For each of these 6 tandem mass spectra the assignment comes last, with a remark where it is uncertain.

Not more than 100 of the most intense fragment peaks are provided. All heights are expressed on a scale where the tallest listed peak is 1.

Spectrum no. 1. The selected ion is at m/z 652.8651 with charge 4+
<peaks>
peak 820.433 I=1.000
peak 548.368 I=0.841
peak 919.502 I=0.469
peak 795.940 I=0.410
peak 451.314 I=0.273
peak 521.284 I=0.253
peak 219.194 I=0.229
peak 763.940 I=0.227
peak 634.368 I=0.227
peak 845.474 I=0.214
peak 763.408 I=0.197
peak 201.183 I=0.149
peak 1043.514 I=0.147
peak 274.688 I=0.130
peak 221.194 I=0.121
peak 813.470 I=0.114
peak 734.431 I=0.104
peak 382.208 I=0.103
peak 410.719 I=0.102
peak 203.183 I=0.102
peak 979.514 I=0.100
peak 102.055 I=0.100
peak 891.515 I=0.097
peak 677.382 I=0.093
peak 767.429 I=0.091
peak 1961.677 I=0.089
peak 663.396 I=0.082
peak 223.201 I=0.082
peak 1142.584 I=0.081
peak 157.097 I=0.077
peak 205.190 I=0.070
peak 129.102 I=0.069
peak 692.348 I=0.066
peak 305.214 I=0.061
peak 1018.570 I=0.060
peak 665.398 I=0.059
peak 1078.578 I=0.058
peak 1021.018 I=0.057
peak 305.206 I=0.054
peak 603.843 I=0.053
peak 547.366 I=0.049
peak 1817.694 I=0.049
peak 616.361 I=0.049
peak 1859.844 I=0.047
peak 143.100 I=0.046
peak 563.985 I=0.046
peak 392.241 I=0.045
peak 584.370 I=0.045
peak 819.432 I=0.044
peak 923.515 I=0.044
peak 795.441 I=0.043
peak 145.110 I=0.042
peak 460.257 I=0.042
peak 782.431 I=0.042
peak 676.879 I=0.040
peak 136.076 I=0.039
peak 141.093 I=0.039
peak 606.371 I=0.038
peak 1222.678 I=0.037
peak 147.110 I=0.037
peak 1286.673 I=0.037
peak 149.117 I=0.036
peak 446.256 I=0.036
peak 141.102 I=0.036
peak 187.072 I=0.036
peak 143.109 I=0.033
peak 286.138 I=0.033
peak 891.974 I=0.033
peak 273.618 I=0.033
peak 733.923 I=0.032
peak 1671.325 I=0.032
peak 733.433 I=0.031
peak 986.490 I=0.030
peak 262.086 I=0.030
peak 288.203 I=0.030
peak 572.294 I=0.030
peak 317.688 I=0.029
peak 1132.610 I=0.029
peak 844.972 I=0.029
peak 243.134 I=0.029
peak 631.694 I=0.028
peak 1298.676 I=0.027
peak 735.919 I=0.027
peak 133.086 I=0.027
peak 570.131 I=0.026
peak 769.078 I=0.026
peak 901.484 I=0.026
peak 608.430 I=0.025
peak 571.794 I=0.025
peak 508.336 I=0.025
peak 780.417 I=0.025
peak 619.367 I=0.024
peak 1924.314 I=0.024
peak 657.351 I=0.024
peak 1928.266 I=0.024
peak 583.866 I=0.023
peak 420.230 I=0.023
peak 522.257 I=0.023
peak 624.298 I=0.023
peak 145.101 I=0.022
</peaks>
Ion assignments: 820.433 b5 | 548.368 y2 | 919.502 b6 | 795.940 y9++ | 451.314 y1 | 521.284 b2 | 763.940 y9-CH4SO++ | 634.368 b3 | 845.474 y10++ | 763.408 b4 | 274.688 y2++ | 813.470 y10-CH4SO++ | 734.431 y4 | 979.514 y13-NH3++ | 102.055 imm E | 891.515 a6 | 767.429 y8++ | 663.396 y3 | 157.097 internal GV | 129.102 internal GV-CO | 305.214 whole tag | 1018.570 b7 | 665.398 y6++ | 616.361 b3-H2O | 563.985 y10+++ | 392.241 b1 | 923.515 y12++ | 782.431 internal YK(+304.21)AD | 136.076 imm Y | 606.371 a3 | 187.072 internal Q(+0.98)G | 286.138 internal Q(+0.98)GV | 262.086 internal GGM(+15.99) | 1132.610 b9 | 243.134 internal EL | 901.484 b6-H2O | 619.367 internal K(+304.21)AD | 583.866 y5++
Putative peptide: (+304.21)-SELQ(+0.98)GVVGGM(+15.99)YK(+304.21)ADPK(+304.21)
Confidence in the match: fairly high, 90%
Modifications: an iTRAQ 8-plex tag on the N-terminus, deamidation on Q4, oxidation on M10, an iTRAQ 8-plex tag on K12 and an iTRAQ 8-plex tag on K16 | Share of listed intensity explained: 65% | Cleavages seen: 15 of 15 | Observed mass: 2607.431 Da | Order not shown by the fragments: none

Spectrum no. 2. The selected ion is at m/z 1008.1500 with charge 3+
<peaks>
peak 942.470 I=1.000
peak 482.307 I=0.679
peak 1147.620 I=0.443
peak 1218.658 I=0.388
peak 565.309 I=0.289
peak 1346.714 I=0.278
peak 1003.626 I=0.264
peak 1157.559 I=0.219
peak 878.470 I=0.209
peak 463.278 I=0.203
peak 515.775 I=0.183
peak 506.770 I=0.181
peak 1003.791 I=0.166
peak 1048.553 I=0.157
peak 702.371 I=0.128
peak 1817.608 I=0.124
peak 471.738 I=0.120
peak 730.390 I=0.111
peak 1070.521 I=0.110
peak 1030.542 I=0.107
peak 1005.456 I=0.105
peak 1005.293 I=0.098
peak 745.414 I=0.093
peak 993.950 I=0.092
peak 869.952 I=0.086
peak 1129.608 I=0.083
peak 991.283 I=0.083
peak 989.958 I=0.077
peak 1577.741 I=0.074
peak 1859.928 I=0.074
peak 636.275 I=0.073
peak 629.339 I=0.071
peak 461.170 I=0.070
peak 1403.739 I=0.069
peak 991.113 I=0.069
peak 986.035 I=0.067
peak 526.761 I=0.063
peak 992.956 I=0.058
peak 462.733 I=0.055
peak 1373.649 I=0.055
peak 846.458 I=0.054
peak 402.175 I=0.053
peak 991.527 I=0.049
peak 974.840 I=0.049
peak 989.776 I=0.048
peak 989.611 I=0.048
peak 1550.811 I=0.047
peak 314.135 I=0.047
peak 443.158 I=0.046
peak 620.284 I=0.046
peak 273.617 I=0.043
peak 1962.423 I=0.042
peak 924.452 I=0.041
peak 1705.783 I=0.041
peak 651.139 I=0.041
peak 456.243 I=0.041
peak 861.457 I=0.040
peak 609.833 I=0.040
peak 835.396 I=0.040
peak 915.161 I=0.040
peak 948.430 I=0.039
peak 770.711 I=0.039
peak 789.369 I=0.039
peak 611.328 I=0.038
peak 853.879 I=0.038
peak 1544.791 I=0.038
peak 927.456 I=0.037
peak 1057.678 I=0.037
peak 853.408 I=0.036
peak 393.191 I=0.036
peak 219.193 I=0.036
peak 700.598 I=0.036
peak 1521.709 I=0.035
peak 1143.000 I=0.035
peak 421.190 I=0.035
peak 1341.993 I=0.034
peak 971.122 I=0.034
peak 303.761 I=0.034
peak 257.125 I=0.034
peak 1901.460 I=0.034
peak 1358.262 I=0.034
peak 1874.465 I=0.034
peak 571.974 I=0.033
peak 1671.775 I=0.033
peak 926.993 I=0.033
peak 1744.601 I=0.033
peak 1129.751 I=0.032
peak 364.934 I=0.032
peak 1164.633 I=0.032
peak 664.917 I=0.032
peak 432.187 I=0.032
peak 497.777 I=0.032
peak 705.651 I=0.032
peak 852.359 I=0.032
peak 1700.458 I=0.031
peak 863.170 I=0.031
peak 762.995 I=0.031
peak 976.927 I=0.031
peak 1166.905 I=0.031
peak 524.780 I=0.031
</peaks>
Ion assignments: no ion series assigned
Putative peptide: unassigned
Observed mass: 3021.428 Da

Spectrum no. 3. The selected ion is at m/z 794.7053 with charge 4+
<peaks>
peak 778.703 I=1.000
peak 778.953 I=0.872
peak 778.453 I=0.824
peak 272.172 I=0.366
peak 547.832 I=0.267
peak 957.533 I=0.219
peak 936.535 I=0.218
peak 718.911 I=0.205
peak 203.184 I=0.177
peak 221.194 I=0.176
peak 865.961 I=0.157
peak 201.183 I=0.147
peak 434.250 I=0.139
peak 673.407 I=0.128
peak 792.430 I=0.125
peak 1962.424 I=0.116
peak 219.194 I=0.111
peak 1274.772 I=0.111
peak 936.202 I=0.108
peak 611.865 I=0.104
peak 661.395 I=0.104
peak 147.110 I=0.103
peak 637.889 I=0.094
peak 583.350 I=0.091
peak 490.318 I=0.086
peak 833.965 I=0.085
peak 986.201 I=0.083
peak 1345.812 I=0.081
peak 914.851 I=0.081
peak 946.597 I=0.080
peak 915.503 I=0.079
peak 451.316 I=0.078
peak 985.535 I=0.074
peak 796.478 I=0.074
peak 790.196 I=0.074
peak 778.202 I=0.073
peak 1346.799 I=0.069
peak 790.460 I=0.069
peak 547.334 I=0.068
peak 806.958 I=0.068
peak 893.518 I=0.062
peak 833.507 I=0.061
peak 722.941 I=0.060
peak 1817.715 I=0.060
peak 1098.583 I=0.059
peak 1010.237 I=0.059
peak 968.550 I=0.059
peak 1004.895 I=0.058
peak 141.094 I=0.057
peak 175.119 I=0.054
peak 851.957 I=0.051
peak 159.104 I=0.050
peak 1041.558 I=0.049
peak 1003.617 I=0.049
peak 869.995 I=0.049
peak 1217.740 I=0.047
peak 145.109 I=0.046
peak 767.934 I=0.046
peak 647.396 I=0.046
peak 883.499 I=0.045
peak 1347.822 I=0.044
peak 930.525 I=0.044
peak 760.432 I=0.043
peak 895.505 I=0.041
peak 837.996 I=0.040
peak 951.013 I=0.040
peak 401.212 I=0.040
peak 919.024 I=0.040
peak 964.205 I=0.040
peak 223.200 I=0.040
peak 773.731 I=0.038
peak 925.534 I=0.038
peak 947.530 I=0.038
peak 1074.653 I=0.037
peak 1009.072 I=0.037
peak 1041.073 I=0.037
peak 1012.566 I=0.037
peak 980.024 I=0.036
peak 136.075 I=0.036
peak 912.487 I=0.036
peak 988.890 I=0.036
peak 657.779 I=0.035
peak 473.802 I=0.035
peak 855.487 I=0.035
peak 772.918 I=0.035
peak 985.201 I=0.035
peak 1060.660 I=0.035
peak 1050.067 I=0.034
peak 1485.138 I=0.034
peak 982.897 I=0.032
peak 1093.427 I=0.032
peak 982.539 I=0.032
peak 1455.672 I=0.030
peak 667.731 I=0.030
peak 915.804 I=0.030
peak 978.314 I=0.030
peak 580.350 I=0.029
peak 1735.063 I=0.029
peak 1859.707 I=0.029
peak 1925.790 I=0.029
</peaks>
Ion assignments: 778.703 prec-CH4SO++++ iso1 | 778.953 prec-CH4SO++++ iso2 | 778.453 prec-CH4SO++++ | 272.172 y2 | 547.832 b4++ | 718.911 b8++ | 865.961 b10++ | 434.250 b1 | 673.407 y10++ | 792.430 b9++ | 1274.772 y9 | 611.865 b6++ | 661.395 b7++ | 637.889 y9++ | 583.350 b5++ | 490.318 b3++ | 1345.812 y10 | 946.597 y5 | 915.503 b11++ | 796.478 y12++ | 790.196 prec-NH3++++ | 1346.799 y10 iso1 | 790.460 prec-NH3++++ iso1 | 547.334 b2 | 833.507 y4 | 722.941 y11++ | 1098.583 y18++ | 968.550 b19+++ | 175.119 y1 | 1041.558 y17++ iso1 | 869.995 y13++ | 1217.740 y8 | 1347.822 y10 iso2 | 837.996 y13-CH4SO++ | 951.013 b12++ | 401.212 y3 | 925.534 b18+++ | 1009.072 y17-CH4SO++ | 1041.073 y17++ | 473.802 y5++ | 1050.067 b15-NH3++
Putative peptide: (+304.21)-EIK(+304.21)DAGVDM(+15.99)FVAGSAILK(+304.21)EPR with an M+1 precursor
Confidence in the match: high, 99%
Modifications: an iTRAQ 8-plex tag on the N-terminus, an iTRAQ 8-plex tag on K3, oxidation on M9 and an iTRAQ 8-plex tag on K18 | Share of listed intensity explained: 63% | Cleavages seen: 18 of 20 | Observed mass: 3174.792 Da (M+1 peak) | Order not shown by the fragments: S14-I16

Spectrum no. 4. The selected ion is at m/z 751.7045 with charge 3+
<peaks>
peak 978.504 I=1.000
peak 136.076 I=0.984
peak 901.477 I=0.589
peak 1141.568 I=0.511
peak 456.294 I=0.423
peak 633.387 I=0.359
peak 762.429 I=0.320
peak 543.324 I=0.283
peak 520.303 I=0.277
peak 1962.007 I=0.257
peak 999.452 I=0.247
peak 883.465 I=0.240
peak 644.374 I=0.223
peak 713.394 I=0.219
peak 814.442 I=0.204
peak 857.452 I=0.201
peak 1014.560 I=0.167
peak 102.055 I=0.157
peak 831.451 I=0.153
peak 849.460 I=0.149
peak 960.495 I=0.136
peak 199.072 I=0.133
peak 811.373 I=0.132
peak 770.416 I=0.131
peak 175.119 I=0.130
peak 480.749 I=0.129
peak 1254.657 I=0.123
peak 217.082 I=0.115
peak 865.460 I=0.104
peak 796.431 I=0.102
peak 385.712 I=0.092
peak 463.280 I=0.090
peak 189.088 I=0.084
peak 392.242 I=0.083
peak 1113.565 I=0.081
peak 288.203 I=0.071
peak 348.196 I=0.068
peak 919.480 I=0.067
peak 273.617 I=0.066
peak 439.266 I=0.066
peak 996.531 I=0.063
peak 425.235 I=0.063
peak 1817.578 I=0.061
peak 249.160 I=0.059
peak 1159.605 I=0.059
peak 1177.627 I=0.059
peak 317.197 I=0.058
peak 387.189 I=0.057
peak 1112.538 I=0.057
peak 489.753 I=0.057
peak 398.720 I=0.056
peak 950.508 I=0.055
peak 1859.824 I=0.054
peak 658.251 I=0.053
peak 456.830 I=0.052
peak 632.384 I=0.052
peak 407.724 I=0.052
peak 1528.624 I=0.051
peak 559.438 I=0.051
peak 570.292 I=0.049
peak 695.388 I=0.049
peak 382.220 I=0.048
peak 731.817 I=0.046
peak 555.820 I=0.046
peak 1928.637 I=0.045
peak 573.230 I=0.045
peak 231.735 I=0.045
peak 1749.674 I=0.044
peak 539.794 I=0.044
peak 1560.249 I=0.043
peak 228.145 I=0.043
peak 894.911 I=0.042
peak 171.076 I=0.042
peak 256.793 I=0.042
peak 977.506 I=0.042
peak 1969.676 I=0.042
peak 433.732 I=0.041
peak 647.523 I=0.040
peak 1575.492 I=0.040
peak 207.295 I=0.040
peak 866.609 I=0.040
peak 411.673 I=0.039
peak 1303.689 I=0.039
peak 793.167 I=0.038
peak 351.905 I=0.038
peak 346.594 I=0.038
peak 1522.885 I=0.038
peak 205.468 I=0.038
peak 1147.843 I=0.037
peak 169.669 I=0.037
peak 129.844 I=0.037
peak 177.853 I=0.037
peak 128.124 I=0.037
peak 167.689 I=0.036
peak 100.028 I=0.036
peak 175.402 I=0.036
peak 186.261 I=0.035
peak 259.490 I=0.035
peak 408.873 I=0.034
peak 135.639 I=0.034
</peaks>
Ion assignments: 978.504 b7 | 136.076 imm Y | 901.477 y9-H3PO4 | 1141.568 b8 | 456.294 y4 | 633.387 b4 | 762.429 b5 | 543.324 y5 | 520.303 b3 | 999.452 y9 | 644.374 y6 | 713.394 y7-H3PO4 | 814.442 y8-H3PO4 | 1014.560 y10-H3PO4 | 102.055 imm E | 831.451 b6-H2O | 849.460 b6 | 960.495 b7-H2O | 199.072 internal ES-H2O | 811.373 y7 | 175.119 y1 | 1254.657 b9 | 217.082 internal ES | 463.280 b2 | 189.088 internal ST | 392.242 b1 | 1113.565 a8 | 288.203 y2 | 439.266 y4-NH3 | 1177.627 y11-H3PO4 | 387.189 internal GIES | 1112.538 y10 | 950.508 a7 | 407.724 y8-H3PO4++ | 171.076 internal ST-H2O
Putative peptide: (+304.21)-SAGIESEYLSTS(+79.97)TSPALR
Confidence in the match: high, 98%
Modifications: an iTRAQ 8-plex tag on the N-terminus and phosphorylation on S12 | Share of listed intensity explained: 67% | Cleavages seen: 15 of 17 | Observed mass: 2252.092 Da | Order not shown by the fragments: S10-T11, P15-A16

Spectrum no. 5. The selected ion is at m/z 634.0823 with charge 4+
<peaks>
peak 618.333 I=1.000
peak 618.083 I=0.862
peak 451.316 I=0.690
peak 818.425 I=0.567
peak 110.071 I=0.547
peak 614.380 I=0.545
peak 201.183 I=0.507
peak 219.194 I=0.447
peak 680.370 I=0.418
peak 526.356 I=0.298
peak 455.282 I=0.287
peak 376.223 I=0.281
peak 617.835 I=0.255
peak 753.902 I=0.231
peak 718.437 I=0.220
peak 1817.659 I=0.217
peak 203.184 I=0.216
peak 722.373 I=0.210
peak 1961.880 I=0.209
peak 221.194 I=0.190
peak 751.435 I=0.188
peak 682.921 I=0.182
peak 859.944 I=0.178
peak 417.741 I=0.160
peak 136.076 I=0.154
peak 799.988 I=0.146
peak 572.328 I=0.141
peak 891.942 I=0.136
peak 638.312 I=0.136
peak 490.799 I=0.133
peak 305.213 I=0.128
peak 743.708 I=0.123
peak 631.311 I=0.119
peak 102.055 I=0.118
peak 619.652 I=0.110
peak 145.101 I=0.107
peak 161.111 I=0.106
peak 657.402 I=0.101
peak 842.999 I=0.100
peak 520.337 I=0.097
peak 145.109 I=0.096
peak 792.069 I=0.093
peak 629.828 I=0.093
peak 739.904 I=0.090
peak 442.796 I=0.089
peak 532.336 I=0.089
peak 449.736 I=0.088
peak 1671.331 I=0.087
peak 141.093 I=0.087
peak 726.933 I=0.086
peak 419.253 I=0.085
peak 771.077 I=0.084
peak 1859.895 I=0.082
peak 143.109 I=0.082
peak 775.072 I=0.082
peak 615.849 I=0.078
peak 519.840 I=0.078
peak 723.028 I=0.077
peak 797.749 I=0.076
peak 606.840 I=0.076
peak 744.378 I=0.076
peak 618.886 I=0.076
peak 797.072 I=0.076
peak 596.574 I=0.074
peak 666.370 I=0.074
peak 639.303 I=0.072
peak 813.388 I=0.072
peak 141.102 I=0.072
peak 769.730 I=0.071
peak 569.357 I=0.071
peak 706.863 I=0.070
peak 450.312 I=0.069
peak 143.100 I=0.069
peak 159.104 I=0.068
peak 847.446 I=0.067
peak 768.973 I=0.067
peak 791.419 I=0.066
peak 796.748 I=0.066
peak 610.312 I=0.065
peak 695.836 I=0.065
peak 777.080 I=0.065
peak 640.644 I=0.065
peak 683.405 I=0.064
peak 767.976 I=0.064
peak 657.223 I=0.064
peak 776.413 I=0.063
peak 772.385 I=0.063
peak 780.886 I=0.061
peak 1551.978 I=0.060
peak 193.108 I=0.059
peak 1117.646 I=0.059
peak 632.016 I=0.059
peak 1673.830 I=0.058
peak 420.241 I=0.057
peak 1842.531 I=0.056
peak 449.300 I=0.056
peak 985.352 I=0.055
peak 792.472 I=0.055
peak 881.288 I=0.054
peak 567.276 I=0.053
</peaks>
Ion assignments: 618.333 prec-CH4SO++++ iso1 | 618.083 prec-CH4SO++++ | 451.316 y1 | 818.425 b9++ | 110.071 imm H | 614.380 y2 | 680.370 b7++ | 455.282 b3++ | 376.223 y3++ | 753.902 b8++ | 751.435 y3 | 417.741 y4-CH4SO++ | 136.076 imm Y | 572.328 b5++ | 891.942 b10++ | 490.799 b4++ | 305.213 whole tag | 102.055 imm E | 629.828 prec-NH3++++ | 449.736 y4++ | 615.849 b6++ | 606.840 b6-H2O++ | 695.836 y8++ | 640.644 b11+++
Putative peptide: (+304.21)-GK(+304.21)DAYSEFEM(+15.99)HYK(+304.21)
Confidence in the match: high, 99%
Modifications: an iTRAQ 8-plex tag on the N-terminus, an iTRAQ 8-plex tag on K2, oxidation on M10 and an iTRAQ 8-plex tag on K13 | Share of listed intensity explained: 47% | Cleavages seen: 10 of 12 | Observed mass: 2532.300 Da | Order not shown by the fragments: G1-D3

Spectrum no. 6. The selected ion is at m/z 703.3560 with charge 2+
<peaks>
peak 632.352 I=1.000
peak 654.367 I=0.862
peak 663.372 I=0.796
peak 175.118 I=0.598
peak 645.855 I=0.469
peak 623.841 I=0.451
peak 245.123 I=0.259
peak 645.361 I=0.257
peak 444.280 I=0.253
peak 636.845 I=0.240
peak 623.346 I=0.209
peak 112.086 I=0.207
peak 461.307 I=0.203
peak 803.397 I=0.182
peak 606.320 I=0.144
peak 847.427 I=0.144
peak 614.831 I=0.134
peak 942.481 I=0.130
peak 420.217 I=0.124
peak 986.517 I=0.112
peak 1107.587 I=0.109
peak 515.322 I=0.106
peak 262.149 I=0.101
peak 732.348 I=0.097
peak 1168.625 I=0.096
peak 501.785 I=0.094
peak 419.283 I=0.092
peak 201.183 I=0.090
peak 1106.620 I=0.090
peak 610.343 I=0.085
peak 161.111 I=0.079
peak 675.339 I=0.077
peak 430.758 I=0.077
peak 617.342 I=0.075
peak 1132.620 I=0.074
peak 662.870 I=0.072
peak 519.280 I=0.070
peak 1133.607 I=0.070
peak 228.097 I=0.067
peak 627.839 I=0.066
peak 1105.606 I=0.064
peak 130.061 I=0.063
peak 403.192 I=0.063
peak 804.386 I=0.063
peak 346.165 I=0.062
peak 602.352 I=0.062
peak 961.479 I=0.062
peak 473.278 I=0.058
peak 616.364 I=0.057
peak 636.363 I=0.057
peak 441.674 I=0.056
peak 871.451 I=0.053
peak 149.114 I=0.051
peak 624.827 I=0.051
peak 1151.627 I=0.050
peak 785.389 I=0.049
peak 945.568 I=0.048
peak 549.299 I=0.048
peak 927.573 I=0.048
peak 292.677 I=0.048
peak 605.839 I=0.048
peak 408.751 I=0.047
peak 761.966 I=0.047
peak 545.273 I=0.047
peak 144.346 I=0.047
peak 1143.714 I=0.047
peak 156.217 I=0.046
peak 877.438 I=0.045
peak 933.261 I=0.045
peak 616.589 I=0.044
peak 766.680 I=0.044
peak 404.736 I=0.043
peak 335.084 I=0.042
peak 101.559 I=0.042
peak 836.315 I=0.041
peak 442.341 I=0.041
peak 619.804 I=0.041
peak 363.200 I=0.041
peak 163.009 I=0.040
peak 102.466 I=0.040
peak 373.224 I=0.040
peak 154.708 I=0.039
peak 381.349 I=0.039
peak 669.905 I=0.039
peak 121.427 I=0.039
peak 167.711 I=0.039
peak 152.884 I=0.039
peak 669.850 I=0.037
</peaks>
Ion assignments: 654.367 prec-H3PO4++ | 175.118 y1 | 245.123 y2-NH3 | 112.086 imm R-NH3 | 461.307 b1 | 606.320 y6 | 847.427 y9-H3PO4 | 420.217 y4 | 986.517 b6 | 515.322 b2-NH3 | 262.149 y2 | 675.339 y7-H3PO4 | 519.280 y5 | 1133.607 b9-H3PO4 | 403.192 y4-NH3 | 346.165 y3-NH3 | 473.278 b7-H3PO4++ | 616.364 b3-NH3 | 945.568 b7-H3PO4 | 363.200 y3
Putative peptide: (+304.21)-RATS(+79.97)SVGTSR
Confidence in the match: fairly high, 95%
Modifications: an iTRAQ 8-plex tag on the N-terminus and phosphorylation on S4 | Share of listed intensity explained: 32% | Cleavages seen: 7 of 9 | Observed mass: 1404.697 Da | Order not shown by the fragments: A2-S4

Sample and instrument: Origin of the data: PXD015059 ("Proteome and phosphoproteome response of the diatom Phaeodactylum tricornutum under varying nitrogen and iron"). The sample under study is from Phaeodactylum tricornutum. The mass spectrometer used for acquisition was LTQ Orbitrap Velos.